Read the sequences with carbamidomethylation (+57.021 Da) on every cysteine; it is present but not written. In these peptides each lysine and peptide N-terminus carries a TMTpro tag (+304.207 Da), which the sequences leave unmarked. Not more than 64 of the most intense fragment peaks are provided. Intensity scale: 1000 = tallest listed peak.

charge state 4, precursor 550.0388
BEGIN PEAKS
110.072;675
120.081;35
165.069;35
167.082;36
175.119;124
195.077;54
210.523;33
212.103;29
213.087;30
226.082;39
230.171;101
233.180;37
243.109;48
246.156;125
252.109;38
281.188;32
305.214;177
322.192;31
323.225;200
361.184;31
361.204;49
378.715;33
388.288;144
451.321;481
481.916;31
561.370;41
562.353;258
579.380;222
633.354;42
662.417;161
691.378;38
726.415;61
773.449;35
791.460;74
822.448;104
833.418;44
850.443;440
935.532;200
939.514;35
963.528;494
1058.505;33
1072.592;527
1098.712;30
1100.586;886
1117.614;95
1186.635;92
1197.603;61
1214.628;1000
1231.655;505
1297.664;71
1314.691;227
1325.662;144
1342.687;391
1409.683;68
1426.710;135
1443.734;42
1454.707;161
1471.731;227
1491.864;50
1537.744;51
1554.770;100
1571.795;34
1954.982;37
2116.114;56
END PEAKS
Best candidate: RMEELHNQEM(ox)QK, probability 0.99
Calculated mass: 2196.1277 Da
Precursor mass error: -0.7 ppm
Source protein: Splicing factor, proline- and glutamine-rich (SFPQ, P23246)
Organism: Homo sapiens
Precursor neutral mass: 2196.126 Da
Assigned peaks: [(110.07, "Imm-H"), (243.11, "int. NQ"), (252.11, "int. HN"), (305.21, "intact tag"), (361.20, "b3++"), (451.32, "y1"), (561.37, "y2-H2O"), (562.35, "y2-NH3"), (579.38, "y2"), (662.42, "y3-CH4SO"), (726.42, "y3"), (791.46, "y4-CH4SO"), (822.45, "a4"), (833.42, "b4-NH3"), (850.44, "b4"), (935.53, "a5"), (963.53, "b5"), (1072.59, "a6"), (1100.59, "b6"), (1186.64, "a7"), (1197.60, "b7-NH3"), (1214.63, "b7"), (1314.69, "a8"), (1325.66, "b8-NH3"), (1342.69, "b8"), (1443.73, "a9"), (1454.71, "b9-NH3"), (1471.73, "b9"), (1554.77, "b10-CH4SO")]

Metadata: The sample is from Homo sapiens. enzyme=trypsin. These spectra were measured on Q Exactive HF-X. Peaks come from MaxQuant's processed lists, in which most multiply charged fragments are given as 1+.